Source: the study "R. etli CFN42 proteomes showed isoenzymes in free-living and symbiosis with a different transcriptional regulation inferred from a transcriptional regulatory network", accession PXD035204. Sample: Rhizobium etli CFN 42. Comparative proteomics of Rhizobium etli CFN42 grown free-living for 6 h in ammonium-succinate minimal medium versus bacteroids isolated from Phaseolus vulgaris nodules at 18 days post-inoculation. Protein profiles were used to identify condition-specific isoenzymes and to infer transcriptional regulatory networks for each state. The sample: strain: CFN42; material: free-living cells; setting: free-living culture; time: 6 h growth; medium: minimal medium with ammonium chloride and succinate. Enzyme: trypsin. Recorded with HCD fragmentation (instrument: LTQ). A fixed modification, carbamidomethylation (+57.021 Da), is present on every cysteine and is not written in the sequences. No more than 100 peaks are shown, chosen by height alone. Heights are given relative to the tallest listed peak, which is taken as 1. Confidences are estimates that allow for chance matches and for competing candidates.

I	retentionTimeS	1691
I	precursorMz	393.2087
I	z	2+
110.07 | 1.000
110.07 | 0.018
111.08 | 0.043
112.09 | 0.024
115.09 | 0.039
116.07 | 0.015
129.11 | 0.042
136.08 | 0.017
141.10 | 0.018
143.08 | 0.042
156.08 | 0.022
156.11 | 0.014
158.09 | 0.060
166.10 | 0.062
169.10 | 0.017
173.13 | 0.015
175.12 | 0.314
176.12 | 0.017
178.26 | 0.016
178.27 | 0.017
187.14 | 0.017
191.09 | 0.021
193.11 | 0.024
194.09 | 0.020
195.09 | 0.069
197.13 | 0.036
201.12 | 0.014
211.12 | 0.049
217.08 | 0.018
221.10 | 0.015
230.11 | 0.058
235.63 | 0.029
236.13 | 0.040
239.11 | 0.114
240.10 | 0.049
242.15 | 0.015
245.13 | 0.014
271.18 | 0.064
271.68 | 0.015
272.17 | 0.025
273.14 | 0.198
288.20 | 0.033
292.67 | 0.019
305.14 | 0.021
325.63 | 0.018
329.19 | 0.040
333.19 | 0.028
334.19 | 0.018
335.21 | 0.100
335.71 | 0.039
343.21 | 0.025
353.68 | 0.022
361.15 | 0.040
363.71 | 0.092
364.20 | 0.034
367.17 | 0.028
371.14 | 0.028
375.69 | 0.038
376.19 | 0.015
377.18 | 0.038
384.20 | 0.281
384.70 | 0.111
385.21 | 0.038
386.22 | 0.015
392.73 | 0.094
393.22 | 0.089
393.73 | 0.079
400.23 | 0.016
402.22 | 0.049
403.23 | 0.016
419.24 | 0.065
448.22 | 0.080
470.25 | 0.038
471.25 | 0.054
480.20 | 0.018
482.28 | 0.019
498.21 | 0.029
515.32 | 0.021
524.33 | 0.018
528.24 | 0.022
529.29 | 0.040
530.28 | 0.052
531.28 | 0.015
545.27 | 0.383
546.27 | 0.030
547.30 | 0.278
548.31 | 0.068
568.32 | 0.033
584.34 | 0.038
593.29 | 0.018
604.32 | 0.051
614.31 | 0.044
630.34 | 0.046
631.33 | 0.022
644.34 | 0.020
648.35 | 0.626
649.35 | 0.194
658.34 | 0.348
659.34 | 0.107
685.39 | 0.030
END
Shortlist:
1. TAGHMLR - 0.80
Fragment matches:
immonium H: 110.07
immonium H iso1: 111.08
immonium R-NH3: 112.09
y1-NH3: 158.09
y1: 175.12
y1 iso1: 176.12
b3: 230.11
y2-NH3: 271.18
y2: 288.20
b4: 367.17
parent-H2O 2+: 384.20
parent-H2O 2+ iso1: 384.70
y3-NH3: 402.22
y3: 419.24
b5-H2O: 480.20
b5: 498.21
b6-H2O: 593.29